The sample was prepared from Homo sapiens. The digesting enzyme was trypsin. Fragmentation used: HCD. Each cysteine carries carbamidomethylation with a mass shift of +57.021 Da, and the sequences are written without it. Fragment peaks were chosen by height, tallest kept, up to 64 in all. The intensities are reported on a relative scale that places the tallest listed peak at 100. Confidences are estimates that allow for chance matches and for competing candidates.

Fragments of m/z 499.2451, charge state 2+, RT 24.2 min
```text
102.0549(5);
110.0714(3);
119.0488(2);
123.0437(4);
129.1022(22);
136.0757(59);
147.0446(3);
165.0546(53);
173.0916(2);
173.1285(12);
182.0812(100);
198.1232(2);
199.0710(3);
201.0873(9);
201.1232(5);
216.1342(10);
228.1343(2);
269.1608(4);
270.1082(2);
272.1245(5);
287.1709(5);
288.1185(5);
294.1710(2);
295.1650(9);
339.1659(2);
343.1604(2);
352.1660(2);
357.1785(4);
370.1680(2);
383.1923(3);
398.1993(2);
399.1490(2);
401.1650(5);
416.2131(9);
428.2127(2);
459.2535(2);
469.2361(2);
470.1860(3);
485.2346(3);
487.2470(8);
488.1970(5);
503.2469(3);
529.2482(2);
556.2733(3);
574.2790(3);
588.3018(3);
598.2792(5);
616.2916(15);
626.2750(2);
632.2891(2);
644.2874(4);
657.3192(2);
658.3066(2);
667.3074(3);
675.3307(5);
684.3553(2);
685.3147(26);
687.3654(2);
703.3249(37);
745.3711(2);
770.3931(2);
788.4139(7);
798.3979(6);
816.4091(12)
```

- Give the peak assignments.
  y1 182.0812 | y2 295.1650 | b2 216.1342 | b3 287.1709 | b4 416.2131 | b5 487.2470 | b6 616.2916 | b7 703.3249 | b7²⁺ 352.1660 | b8 816.4091 | b2-H2O 198.1232 | b3-H2O 269.1608 | b4-H2O 398.1993 | b5-H2O 469.2361 | b6-H2O 598.2792 | b7-H2O 685.3147 | b7-H2O²⁺ 343.1604 | b8-H2O 798.3979 | a5 459.2535 | a6 588.3018 | a7 675.3307 | a8 788.4139 | int. AE-CO 173.0916 | int. SL-CO 173.1285 | int. AE 201.0873 | int. SL 201.1232 | int. AES-H2O 270.1082 | int. AEA 272.1245 | int. AES 288.1185 | int. AEAE 401.1650 | E immonium 102.0549 | Y immonium 136.0757

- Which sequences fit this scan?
  SKAEAESLY 0.99

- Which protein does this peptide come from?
  Keratin, type II cytoskeletal 1 (KRT1, P04264), residues 365 to 373.

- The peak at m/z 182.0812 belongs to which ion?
  What appears at m/z 182.0812 is y1, namely the last residue (Y), charge 1+.

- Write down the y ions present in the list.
  y1 and y2.

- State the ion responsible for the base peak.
  The ion y1 accounts for m/z 182.0812: the last residue (Y), charge 1+.